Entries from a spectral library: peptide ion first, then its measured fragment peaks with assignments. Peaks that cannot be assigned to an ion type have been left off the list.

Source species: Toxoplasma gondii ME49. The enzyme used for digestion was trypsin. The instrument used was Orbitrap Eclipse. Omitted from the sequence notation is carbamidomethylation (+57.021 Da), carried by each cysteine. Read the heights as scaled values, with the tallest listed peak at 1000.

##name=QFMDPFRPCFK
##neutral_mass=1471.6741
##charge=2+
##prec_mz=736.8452
m/z|relative abundance|label
104.052|172|imm(M)
120.080|217|imm(F)
129.101|129|y1-H2O+
147.112|189|y1+
248.139|372|a2+
258.123|208|b2-H2O+
276.134|179|b2+
389.165|322|b3-H2O+
401.229|157|internal PFR
476.246|264|y7++
504.191|319|b4-H2O+
551.265|245|y4+
951.486|1000|y7+
1066.506|175|y8+
1197.553|143|y9+
Confidence: 0.99

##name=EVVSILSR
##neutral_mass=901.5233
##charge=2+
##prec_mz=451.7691
m/z|relative abundance|label
84.044|70|imm(E-H2O)
86.096|565|imm(L/I)
102.055|66|a1+
158.092|73|y1-NH3+
175.119|469|y1+
187.108|85|internal VS
201.124|646|a2+
211.108|76|b2-H2O+
229.119|164|b2+
245.125|72|y2-NH3+
262.152|115|y2+
358.208|68|y3-NH3+
375.236|361|y3+
488.320|228|y4+
575.352|1000|y5+
674.420|700|y6+
Confidence: 0.99

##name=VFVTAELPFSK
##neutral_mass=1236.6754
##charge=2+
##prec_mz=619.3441
m/z|relative abundance|label
86.096|291|imm(L/I)
120.081|688|imm(F)
129.102|217|y1-H2O+
173.093|109|internal TA
183.113|107|internal VT-H2O
201.123|198|internal VT
219.149|899|a2+
247.145|712|b2+
478.267|1000|y4+
591.347|221|y5+
610.341|115|prec-H2O++
720.397|273|y6+
791.435|393|y7+
892.481|901|y8+
991.553|713|y9+
1138.636|112|y10+
Confidence: 0.99

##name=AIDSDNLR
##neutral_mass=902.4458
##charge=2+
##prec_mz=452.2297
m/z|relative abundance|label
86.096|747|imm(L/I)
157.133|817|a2+
175.119|278|y1+
185.128|125|b2+
288.202|44|y2+
402.246|165|y3+
604.305|297|y5+
701.318|70|y6-H2O+
702.302|47|y6-NH3+
719.332|1000|y6+
Confidence: 0.99